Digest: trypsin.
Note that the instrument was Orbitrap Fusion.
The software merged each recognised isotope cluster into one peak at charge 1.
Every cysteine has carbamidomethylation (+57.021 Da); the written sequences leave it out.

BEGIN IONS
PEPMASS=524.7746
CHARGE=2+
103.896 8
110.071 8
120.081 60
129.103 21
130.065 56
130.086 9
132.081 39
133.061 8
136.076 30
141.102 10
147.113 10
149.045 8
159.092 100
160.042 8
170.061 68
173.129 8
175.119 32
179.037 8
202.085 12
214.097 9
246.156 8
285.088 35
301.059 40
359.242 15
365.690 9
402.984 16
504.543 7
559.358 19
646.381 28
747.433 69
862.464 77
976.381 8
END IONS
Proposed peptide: WDTSSLIAR, high, 99%
Mods: none; Molecular formula: C46H73N13O15; Theoretical neutral mass: 1047.5349 Da; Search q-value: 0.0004; Residues the ladder does not order: T3-S4, S5-L6
Matched peaks:
W immonium 159.09
y8 862.46
y7 747.43
y1 175.12
y5 559.36
y3 359.24
y2 246.16